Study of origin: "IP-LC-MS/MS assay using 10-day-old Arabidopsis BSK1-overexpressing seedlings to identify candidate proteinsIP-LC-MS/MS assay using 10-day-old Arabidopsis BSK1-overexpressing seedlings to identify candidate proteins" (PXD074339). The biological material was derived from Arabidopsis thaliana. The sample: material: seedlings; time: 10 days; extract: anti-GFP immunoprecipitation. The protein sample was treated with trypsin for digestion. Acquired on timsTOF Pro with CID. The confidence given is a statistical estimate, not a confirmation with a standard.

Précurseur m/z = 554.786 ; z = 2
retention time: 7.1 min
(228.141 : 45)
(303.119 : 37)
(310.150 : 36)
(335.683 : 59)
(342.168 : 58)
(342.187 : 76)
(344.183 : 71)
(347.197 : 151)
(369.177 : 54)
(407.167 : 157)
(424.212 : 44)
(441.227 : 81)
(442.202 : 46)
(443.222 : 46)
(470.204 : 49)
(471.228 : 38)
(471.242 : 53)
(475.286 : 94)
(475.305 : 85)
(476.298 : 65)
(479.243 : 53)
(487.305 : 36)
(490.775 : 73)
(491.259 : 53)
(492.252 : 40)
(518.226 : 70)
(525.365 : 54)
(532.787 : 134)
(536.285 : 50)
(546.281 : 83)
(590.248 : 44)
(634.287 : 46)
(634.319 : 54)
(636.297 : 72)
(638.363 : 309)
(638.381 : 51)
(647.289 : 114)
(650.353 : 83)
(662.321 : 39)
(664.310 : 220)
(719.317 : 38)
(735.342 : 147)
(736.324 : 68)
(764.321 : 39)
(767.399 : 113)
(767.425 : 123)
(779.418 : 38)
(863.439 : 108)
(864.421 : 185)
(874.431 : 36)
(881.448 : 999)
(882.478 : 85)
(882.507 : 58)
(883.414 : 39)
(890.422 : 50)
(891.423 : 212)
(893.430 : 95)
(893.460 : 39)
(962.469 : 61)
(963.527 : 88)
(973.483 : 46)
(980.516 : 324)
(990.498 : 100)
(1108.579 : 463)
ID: [Carbamidomethyl]-AVNEYKEAK, probability 0.70
Measured neutral mass: 1107.557 Da
Ions assigned: y3+ (347.197); y4+ (475.286); y5+ (638.363); y6+ (767.399); y7+ (881.448); y7++ (441.227); y8+ (980.516); b2+ (228.141); b3+ (342.187); b4+ (471.228); b5+ (634.287); b7+ (891.423); b8+ (962.469); y7-H2O+ (863.439); y7-NH3+ (864.421); prec-NH3++ (546.281); prec+ (1108.579); int YKEA (492.252)